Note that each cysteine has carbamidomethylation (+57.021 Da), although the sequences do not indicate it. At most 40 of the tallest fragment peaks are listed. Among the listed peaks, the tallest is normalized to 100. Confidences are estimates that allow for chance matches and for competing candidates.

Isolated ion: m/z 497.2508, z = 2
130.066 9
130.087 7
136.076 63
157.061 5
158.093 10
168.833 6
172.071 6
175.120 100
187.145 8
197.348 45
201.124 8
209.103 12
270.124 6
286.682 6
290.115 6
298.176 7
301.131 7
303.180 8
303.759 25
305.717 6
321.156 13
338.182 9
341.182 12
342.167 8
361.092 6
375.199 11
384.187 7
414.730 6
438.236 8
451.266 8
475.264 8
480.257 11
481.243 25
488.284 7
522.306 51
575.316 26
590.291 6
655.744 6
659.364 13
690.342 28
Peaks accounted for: 175.120 = y(1) +R; 338.182 = y(2) +Y; 451.266 = y(3) +I; 522.306 = y(4) +A; 659.364 = y(5) +H; 172.071 = b(2) +GN; 158.093 = y(1)-NH3; 321.156 = y(2)-NH3; 209.103 = internal-HA; 301.131 = internal-YH; 136.076 = immonium Y
Proposed sequence: GNYHAIYR [high]
Modified residues: none | Calculated mass: 992.4828 Da | Matched intensity: 47% | Bond coverage: 6 of 7

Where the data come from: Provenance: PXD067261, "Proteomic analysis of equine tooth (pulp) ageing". Sample species: Equus caballus. Conditions of this sample: material: dental pulp of cheek tooth; extract: guanidine hydrochloride extract. The protease here was trypsin. MS/MS acquired on Q Exactive HF.